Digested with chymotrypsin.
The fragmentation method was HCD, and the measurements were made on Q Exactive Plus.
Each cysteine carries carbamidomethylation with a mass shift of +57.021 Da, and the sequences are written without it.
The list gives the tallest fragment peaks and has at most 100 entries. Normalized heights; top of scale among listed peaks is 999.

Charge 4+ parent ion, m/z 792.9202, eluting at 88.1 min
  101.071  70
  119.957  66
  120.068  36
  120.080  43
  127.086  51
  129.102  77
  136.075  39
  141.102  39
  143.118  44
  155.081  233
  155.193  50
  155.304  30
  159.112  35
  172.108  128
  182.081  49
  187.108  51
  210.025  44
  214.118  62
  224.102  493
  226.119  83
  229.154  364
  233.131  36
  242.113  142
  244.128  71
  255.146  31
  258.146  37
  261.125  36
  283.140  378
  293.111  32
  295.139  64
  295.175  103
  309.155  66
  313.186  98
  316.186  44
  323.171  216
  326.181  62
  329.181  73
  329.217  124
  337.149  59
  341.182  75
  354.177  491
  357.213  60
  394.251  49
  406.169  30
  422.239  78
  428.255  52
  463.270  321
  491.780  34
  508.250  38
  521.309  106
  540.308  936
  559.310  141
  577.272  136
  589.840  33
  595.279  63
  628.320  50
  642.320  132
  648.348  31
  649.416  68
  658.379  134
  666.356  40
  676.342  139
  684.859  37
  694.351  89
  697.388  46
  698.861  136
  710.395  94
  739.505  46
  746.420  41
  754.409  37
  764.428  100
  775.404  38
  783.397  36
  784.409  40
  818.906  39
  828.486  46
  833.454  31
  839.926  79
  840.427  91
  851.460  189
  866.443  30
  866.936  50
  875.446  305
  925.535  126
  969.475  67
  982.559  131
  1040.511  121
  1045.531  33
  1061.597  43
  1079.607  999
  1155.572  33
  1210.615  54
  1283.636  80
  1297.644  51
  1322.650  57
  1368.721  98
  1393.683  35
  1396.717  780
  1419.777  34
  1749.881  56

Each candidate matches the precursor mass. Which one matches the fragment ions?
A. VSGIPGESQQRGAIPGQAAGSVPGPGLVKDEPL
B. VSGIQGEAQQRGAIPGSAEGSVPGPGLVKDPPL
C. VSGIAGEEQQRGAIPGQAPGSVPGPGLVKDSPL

VSGIAGEEQQRGAIPGQAPGSVPGPGLVKDSPL, choice C.

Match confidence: 99%
Ion assignments: {"101.071": "imm. Q", "127.086": "int PG-CO", "155.081": "int PG", "159.112": "a2", "187.108": "b2", "224.102": "int PGS-H2O", "226.119": "b3-H2O", "229.154": "y2", "242.113": "int PGS", "244.128": "b3", "258.146": "int SGI", "283.140": "int PGQ", "309.155": "int PGPG", "316.186": "y3", "329.181": "int SGIA", "329.217": "a4", "341.182": "int PGSV", "354.177": "int PGQA", "357.213": "b4", "422.239": "int PGPGL", "428.255": "b5", "463.270": "y9^2+", "491.780": "y10^2+", "508.250": "int PGQAPG", "521.309": "int PGPGLV", "540.308": "y11^2+", "559.310": "y5", "589.840": "y12^2+", "642.320": "b13^2+", "658.379": "y6", "698.861": "b14^2+", "710.395": "y15^2+", "828.486": "y8", "839.926": "b17^2+", "840.427": "b17^2+ M+1", "866.443": "b18-H2O^2+", "866.936": "b18-NH3^2+", "875.446": "b18^2+", "925.535": "y9", "982.559": "y10", "1045.531": "b22^2+", "1061.597": "y11-H2O", "1079.607": "y11", "1155.572": "b11", "1283.636": "b13", "1368.721": "a14", "1396.717": "b14", "1419.777": "y15", "1749.881": "b18"}